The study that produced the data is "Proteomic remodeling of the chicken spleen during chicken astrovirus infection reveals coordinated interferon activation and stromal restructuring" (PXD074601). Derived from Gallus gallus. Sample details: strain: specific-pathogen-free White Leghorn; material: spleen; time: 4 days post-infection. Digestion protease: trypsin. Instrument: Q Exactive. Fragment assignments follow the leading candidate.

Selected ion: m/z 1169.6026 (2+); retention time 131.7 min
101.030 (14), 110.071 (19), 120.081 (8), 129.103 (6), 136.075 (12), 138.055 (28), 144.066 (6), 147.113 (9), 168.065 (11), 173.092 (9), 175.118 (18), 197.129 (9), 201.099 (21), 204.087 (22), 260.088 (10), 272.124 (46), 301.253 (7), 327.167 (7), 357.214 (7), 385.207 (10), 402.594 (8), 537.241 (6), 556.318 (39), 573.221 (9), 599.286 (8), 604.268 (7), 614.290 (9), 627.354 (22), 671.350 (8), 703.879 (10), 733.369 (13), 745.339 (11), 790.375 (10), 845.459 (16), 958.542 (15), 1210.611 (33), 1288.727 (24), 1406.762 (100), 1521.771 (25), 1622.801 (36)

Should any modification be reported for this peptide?
No reportable modification.

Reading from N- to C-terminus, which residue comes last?
It is arginine (R).

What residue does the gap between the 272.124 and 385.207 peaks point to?
The two peaks differ by 113.083; this matches leucine or isoleucine (L/I), residue mass 113.084.

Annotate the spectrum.
m/z 175.118: y1
m/z 556.318: y5
m/z 627.354: y6
m/z 845.459: y8
m/z 958.542: y9
m/z 1406.762: y13
m/z 703.879: y13++
m/z 1521.771: y14
m/z 272.124: b3
m/z 385.207: b4
m/z 599.286: b6-H2O
m/z 173.092: a2
m/z 357.214: a4
m/z 197.129: int PV
m/z 110.071: imm. H
m/z 120.081: imm. F

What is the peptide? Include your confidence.
AEALMTVTDPVHDIAFAPNLGR
Confidence: 90%

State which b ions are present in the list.
b3 and b4.